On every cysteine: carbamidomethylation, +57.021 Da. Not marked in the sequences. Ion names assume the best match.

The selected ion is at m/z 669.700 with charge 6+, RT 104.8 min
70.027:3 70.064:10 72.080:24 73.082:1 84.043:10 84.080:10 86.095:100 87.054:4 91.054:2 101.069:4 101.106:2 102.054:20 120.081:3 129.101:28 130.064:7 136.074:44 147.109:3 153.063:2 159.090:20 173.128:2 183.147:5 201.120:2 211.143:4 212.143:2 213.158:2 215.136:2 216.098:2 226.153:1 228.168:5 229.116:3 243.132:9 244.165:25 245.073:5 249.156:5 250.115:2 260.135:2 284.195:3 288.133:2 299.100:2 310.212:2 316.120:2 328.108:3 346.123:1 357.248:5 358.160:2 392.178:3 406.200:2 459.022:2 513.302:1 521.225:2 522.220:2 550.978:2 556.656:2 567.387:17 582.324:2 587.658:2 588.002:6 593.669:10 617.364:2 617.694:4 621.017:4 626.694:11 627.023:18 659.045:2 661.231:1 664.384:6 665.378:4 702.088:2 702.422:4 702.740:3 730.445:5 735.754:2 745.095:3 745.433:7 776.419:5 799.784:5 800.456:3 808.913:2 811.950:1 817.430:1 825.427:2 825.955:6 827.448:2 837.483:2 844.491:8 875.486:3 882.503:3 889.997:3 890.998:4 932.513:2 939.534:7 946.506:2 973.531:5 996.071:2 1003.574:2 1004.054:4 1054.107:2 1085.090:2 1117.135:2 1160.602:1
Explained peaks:
imm(L/I): 86.10
imm(Y): 136.07
y1-H2O: 129.10
y2: 244.17
imm(V): 72.08
imm(W): 159.09
imm(E): 102.05
b17+++ isotope: 627.02
y5: 567.39
b17+++: 626.69
b16+++: 593.67
imm(K-NH3): 84.08
imm(P): 70.06
imm(E-H2O): 84.04
internal-LE: 243.13
y7: 844.49
b17++: 939.53
b20+++ isotope: 745.43
b15++: 825.96
b18+++: 664.38
b2: 228.17
y3: 357.25
y8: 973.53
y6: 730.45
b2-NH3: 211.14
imm(N): 87.05
b19+++ isotope: 702.42
internal-ID: 229.12
y5++: 284.20
b23+++: 875.49
b20+++: 745.10
b16++: 890.00
internal-YID: 392.18
b11-NH3++: 617.36
internal-TW: 288.13
b19+++: 702.09
internal-EYID: 521.23
b15+++: 550.98
internal-IDE: 358.16
b18++: 996.07
internal-VL: 213.16
b20++: 1117.14
b6-NH3++: 310.21
internal-SQ: 216.10
a1: 101.11
internal-DET: 346.12
imm(V) isotope: 73.08
y2-H2O: 226.15
b9++: 513.30
Candidates:
* KVPVLVHHDKPLAESQVILEYIDETWENYPILPK (prob. 0.90)
Elemental formula: C188H290N44O53 | Backbone bonds with an ion: 15 of 33 | Measured neutral mass: 4012.156 Da | Residues whose order the peaks leave open: K1-V2, P3-D9, K10-S15, Y21-D23, E24-W26, P30-I31, P33-K34

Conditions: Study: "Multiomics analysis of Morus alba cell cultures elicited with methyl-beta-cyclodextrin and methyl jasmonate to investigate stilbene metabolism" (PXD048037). Sample source (organism): Morus alba. The sample: material: suspension culture cells; extract: total protein, phenol extraction, tryptic digest; time: 72 h. Protease used: trypsin. Measured on 6550 iFunnel Q-TOF LC/MS (CID).